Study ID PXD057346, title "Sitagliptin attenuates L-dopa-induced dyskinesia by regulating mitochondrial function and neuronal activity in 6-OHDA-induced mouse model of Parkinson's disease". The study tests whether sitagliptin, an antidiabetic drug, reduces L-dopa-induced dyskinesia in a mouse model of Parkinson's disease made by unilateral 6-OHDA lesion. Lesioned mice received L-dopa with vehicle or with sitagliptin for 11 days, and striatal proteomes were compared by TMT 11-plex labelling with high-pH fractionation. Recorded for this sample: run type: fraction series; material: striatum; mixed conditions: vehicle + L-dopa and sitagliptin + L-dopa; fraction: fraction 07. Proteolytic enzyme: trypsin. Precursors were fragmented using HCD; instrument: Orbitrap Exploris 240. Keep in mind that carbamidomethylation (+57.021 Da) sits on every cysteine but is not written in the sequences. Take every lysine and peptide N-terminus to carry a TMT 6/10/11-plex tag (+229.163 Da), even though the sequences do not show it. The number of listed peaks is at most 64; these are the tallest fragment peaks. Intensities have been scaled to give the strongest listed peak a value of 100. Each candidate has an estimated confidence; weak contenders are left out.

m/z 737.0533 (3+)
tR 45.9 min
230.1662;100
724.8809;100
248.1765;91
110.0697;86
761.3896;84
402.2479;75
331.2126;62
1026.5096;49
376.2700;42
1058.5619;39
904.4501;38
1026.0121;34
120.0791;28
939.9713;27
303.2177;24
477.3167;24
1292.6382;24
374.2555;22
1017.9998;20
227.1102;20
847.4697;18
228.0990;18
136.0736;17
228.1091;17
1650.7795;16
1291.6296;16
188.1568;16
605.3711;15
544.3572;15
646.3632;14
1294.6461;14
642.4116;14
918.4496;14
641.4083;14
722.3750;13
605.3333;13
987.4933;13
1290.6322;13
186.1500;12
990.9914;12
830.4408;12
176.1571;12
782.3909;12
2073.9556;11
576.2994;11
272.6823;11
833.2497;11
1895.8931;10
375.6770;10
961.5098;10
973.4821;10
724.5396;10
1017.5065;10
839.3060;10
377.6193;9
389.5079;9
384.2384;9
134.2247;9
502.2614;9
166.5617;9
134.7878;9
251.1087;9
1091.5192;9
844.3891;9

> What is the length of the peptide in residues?
15 residues.

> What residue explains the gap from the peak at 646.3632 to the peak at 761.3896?
The interval measures 115.0264 and matches aspartate (D), residue mass 115.0269.

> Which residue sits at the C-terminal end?
Lysine [K].

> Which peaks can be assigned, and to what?
376.27	y1
477.32	y2
605.37	y3
847.47	y5
961.51	y6
1058.56	y7
724.88	y10^2
782.39	y11^2
904.45	y13^2
939.97	y14^2
331.21	b1
402.25	b2
646.36	b4
761.39	b5
576.30	b8^2
830.44	y5-17
384.24	b2-18
987.49	b7-17
303.22	a1
374.26	a2
120.08	immonium F
230.17	tag ion

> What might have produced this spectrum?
{"TAPFDSRFPNQNQTK": "confident, 99%"}

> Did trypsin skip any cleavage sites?
The missed-cleavage count is 1, with no cut after R7.

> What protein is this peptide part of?
Cytochrome c oxidase subunit 6B1 (Cox6b1, P56391), residues 14 to 28.

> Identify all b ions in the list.
b1, b2, b4, b5 and b8.

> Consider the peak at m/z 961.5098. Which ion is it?
m/z 961.5098 represents y6, namely the last 6 residues (NQNQTK), charge 1+.